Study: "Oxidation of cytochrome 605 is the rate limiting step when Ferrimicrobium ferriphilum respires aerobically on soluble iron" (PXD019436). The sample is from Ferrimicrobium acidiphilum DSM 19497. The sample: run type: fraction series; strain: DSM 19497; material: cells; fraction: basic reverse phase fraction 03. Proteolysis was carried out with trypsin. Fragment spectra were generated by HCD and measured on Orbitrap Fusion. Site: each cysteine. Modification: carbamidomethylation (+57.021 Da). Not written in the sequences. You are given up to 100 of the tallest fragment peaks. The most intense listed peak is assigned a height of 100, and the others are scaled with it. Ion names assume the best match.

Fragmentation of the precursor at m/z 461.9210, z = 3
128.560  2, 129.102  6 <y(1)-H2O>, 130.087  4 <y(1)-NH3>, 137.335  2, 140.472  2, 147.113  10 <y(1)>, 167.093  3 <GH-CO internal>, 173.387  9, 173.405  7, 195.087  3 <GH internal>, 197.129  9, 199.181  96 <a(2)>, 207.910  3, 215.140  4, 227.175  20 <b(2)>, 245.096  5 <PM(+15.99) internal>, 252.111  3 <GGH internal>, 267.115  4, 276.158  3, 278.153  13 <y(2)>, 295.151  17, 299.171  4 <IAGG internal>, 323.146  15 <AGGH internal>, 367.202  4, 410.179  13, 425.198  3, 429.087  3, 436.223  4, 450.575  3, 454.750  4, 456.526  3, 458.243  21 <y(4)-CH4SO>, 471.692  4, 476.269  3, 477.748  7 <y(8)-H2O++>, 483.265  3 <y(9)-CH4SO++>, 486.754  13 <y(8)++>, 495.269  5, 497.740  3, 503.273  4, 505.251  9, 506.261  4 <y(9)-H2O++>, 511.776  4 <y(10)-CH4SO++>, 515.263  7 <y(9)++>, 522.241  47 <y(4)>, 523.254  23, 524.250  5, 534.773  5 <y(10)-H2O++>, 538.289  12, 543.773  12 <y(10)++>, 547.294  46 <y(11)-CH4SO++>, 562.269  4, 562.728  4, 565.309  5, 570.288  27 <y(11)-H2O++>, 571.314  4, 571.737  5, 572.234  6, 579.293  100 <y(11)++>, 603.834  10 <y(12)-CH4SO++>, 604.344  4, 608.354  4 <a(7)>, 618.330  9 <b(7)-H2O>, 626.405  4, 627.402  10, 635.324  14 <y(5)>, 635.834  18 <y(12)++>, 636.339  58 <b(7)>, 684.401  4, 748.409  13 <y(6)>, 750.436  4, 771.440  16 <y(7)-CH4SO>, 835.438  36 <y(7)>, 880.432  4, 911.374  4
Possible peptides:
1. LIAGGHSLLPM(+15.99)MK (probable)
2. LIAGGHSLLPMM(+15.99)K (unlikely)
These differ only in where the modification sits.
Elemental formula: C61H106N16O16S2 | Intensity explained: 74% | Bonds covered: 11 of 12 | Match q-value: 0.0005 | Source protein: Carbon monoxide dehydrogenase medium chain (cutM2, A0A0D8FV11) | Residues: 31-43 | Organism: Ferrimicrobium acidiphilum | Neutral mass: 1382.741 Da